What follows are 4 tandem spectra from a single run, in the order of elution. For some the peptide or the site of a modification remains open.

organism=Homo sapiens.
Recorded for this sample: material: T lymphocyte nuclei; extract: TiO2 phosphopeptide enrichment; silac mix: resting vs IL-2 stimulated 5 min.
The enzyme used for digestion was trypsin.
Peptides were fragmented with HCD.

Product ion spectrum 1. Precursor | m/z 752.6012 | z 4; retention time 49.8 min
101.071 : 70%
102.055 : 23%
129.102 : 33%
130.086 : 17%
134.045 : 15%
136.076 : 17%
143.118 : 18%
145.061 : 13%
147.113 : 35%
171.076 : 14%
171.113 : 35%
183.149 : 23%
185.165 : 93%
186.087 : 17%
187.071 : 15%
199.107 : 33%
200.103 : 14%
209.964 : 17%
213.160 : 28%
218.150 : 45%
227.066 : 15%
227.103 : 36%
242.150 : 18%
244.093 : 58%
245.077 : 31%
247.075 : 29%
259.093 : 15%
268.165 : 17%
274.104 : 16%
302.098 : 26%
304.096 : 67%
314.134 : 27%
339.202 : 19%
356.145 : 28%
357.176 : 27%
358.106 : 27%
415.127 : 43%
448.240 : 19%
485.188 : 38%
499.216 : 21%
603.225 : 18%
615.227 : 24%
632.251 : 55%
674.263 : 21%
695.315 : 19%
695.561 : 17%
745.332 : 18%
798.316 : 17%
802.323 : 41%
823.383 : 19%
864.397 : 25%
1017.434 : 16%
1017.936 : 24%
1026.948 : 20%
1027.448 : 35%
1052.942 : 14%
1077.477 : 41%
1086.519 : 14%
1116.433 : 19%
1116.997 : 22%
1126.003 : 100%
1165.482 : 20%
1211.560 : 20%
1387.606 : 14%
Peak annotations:
- immonium Q, 101.071
- immonium E, 102.055
- y(1)-H2O, 129.102
- y(1)-NH3, 130.086
- y(1), 147.113
- a(2), 185.165
- b(2), 213.160
- y(2), 218.150
- internal GLP, 268.165
- internal DSA, 274.104
- internal GED, 302.098
- internal DMG, 304.096
- internal LQD, 357.176
- y(4), 448.240
- y(8), 864.397
- y(20)-H2O 2+, 1017.936
- y(20) 2+, 1026.948
- y(20) 2+ isotope, 1027.448
- y(21) 2+, 1077.477
- y(22)-H2O 2+, 1116.997
- y(22) 2+, 1126.003
- y(11), 1165.482
Putative peptide: VLQDMGLPTGAEGRDSSKGEDSAEETEAK
Reliability: probable, 90%

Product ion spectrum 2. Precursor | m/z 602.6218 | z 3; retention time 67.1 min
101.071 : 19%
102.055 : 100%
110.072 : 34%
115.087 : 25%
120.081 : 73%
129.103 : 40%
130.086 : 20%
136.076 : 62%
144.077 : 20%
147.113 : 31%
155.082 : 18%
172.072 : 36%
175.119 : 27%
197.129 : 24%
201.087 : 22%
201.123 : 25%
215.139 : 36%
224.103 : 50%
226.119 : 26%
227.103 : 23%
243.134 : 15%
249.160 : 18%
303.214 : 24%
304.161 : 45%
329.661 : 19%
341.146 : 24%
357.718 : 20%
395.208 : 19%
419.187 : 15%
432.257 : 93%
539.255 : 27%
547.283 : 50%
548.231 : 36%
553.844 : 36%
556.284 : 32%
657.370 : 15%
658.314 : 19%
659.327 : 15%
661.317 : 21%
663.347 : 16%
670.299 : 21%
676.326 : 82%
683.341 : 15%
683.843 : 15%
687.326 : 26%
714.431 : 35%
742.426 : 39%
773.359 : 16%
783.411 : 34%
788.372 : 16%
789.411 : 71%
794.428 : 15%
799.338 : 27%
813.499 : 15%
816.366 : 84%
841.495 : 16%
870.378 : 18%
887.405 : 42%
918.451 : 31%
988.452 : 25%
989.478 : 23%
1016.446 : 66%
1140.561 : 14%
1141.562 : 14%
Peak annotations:
- immonium Q, 101.071
- immonium E, 102.055
- y(1)-H2O, 129.103
- y(1)-NH3, 130.086
- a(1), 144.077
- y(1), 147.113
- b(1), 172.072
- internal EA, 201.087
- internal EL-CO, 215.139
- internal EL, 243.134
- y(2), 303.214
- y(5)-H2O 2+, 329.661
- y(6) 2+, 395.208
- y(3), 432.257
- b(4)-NH3, 539.255
- y(4), 547.283
- b(4), 556.284
- y(5)-H2O, 658.314
- a(5), 659.327
- b(5)-NH3, 670.299
- y(5), 676.326
- b(5), 687.326
- a(6), 788.372
- y(6), 789.411
- b(6)-NH3, 799.338
- b(6), 816.366
- b(7)-NH3, 870.378
- b(7), 887.405
- y(7), 918.451
- a(8), 988.452
- b(8), 1016.446
Putative peptide: (+43.01)-QVREMEAELEDERK via the M+1 peak
Reliability: probable, 90%

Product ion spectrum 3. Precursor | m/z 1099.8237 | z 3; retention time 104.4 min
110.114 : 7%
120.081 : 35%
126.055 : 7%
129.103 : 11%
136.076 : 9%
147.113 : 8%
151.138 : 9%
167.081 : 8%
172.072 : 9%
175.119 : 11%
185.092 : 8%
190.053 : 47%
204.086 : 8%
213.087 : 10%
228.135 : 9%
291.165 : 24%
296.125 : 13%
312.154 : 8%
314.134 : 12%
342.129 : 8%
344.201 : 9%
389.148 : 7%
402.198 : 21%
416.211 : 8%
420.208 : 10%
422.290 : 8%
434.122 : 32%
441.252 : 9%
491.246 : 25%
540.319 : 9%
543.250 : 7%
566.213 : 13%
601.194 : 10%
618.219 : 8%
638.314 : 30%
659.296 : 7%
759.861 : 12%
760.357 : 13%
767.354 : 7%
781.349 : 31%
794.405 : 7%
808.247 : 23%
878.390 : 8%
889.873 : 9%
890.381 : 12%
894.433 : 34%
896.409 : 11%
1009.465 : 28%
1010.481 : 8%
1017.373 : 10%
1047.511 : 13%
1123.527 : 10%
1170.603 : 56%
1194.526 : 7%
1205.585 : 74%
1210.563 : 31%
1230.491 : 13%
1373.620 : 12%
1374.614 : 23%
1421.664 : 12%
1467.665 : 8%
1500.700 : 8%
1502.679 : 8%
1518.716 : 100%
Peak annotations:
- immonium F, 120.081
- b(2), 172.072
- y(1), 175.119
- internal PSE-H2O, 296.125
- internal PVD, 312.154
- internal PSE, 314.134
- internal SSNL, 402.198
- b(10) 2+, 566.213
- y(12)-NH3 2+, 659.296
- y(14) 2+, 759.861
- y(14) 2+ isotope, 760.357
- y(7), 781.349
- b(16) 2+, 889.873
- b(16) 2+ isotope, 890.381
- y(8), 894.433
- y(9), 1009.465
- b(9), 1017.373
- y(11), 1205.585
- b(11), 1230.491
- y(13), 1421.664
- y(14)-H2O, 1500.700
- y(14), 1518.716
Putative peptide: NGEENKDDDNVFSSNLPSEPVDISTAMSER via the M+1 peak
Reliability: probable, 90%

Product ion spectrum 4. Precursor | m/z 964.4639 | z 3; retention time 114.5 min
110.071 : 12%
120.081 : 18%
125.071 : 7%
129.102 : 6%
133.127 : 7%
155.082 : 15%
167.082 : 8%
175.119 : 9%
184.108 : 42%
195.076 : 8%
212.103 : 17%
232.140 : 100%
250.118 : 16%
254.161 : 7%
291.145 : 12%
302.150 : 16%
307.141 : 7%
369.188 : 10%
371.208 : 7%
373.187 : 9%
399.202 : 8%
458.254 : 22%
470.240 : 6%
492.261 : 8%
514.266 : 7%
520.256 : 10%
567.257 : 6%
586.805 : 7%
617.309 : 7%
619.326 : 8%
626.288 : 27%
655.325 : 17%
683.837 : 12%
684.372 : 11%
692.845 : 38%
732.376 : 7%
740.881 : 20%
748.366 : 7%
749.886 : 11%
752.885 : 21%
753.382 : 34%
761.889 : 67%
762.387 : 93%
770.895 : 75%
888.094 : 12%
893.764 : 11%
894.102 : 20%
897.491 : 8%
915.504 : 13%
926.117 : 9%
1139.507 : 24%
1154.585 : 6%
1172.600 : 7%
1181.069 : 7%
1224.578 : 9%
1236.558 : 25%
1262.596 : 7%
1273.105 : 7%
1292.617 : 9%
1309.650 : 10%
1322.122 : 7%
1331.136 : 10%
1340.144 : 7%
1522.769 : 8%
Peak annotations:
- immonium F, 120.081
- internal PG, 155.082
- y(1), 175.119
- a(2), 184.108
- b(2)-NH3, 195.076
- b(2), 212.103
- y(2), 232.140
- internal PR, 254.161
- b(3)-H2O, 291.145
- internal PGF, 302.150
- internal DPR, 369.188
- internal PGFA, 373.187
- internal PPGF, 399.202
- y(8) 2+, 458.254
- internal PPGFA, 470.240
- internal RELD, 514.266
- internal PGFAF, 520.256
- b(6)-NH3, 567.257
- y(11) 2+, 586.805
- internal PPGFAF, 617.309
- internal PGFAFV, 619.326
- internal PRDAAD, 626.288
- y(14)-H2O 2+, 761.889
- y(14)-NH3 2+, 762.387
- y(14) 2+, 770.895
- y(24) 3+, 893.764
- y(24) 3+ isotope, 894.102
- y(8)-H2O, 897.491
- y(8), 915.504
- y(25) 3+, 926.117
- y(11)-H2O, 1154.585
- y(11), 1172.600
- y(21)-NH3 2+, 1181.069
- y(24)-H2O 2+, 1331.136
- y(24) 2+, 1340.144
- y(14)-H2O, 1522.769
Putative peptide: NPPGFAFVEFEDPRDAADAVRELDGR via the M+1 peak
Reliability: possible, 60%